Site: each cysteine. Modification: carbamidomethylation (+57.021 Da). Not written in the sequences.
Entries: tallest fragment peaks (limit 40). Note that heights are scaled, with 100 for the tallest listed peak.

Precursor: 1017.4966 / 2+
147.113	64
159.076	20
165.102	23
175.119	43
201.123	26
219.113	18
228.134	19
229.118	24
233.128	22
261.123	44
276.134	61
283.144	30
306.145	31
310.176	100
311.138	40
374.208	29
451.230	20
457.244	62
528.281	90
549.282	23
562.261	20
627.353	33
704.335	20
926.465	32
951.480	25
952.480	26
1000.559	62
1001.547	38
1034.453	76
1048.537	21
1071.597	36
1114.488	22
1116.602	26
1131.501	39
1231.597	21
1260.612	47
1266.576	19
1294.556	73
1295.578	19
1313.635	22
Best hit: SAFQQNKDDPYLVAFYK
Estimated probability: 99%
Also possible: none found
Chemical formula: C95H136N22O28; Monoisotopic mass: 2032.9894 Da; Intensity explained: 68%; Cleavages seen: 11 of 16; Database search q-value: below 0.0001; Species: Schistosoma mansoni; Precursor neutral mass: 2032.979 Da; Residues whose order the peaks leave open: S1-A2, N6-D9
Identified fragments:
147.113	64 y1
159.076	20 b2
165.102	23 unknown
175.119	43 unknown
201.123	26 unknown
219.113	18 AF internal
228.134	19 unknown
229.118	24 unknown
233.128	22 PY-CO internal
261.123	44 PY internal
276.134	61 FQ internal
283.144	30 FY-CO internal
306.145	31 b3
310.176	100 y2
311.138	40 FY internal
374.208	29 PYL internal
451.230	20 unknown
457.244	62 y3
528.281	90 y4
549.282	23 y9-H2O^2+
562.261	20 b5
627.353	33 y5
704.335	20 b12^2+
926.465	32 unknown
951.480	25 unknown
952.480	26 unknown
1000.559	62 y8
1001.547	38 unknown
1034.453	76 b9
1048.537	21 unknown
1071.597	36 unknown
1114.488	22 b10-NH3
1116.602	26 unknown
1131.501	39 b10
1231.597	21 unknown
1260.612	47 unknown
1266.576	19 a11
1294.556	73 b11
1295.578	19 unknown
1313.635	22 unknown

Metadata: This one is from Schistosoma mansoni. Sample conditions: material: male head; time: adult, 45 days after mouse infection; sex: male. Peptides were generated by digestion with trypsin.